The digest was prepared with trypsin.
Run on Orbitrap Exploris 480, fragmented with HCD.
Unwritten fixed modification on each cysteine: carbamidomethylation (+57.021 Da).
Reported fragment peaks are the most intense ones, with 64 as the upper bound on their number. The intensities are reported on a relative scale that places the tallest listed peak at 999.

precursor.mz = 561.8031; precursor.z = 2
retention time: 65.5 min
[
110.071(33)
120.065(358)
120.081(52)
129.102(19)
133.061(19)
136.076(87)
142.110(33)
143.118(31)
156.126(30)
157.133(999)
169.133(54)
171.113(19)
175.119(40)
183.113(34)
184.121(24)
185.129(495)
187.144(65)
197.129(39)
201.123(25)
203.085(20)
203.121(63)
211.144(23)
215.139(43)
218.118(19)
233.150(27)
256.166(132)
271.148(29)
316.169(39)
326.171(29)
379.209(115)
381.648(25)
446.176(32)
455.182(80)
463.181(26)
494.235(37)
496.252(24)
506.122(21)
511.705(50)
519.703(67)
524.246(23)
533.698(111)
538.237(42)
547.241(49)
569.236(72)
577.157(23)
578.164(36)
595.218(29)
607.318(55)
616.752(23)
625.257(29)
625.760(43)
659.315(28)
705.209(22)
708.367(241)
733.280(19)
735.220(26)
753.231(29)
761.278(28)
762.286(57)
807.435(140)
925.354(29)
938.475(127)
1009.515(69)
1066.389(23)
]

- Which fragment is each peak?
  y1 +R = 175.119 | y3 +FG = 379.209 | y4 +D = 494.235 | y5 +L = 607.318 | y6 +T = 708.367 | y7 +V = 807.435 | y8 +M = 938.475 | y9 +A = 1009.515 | b2 +IA = 185.129 | b3 +M = 316.169 | y9-H2O^2 = 496.252 | a2 = 157.133 | internal VT-H2O = 183.113 | internal TL-CO = 187.144 | internal TL-H2O = 197.129 | internal VT = 201.123 | internal AM = 203.085 | internal TL = 215.139 | immonium F = 120.081

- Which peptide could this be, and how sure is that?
  IAMVTLDFGR
Conf.: 0.99

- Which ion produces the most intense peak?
  The ion a2 accounts for m/z 157.133: the first 2 residues (IA), charge 1+, minus CO.

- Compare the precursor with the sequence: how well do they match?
  Calculated m/z: 561.8024; error: +1.2 ppm.

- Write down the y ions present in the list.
  y1, y3, y4, y5, y6, y7, y8 and y9.

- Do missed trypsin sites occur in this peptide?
  No.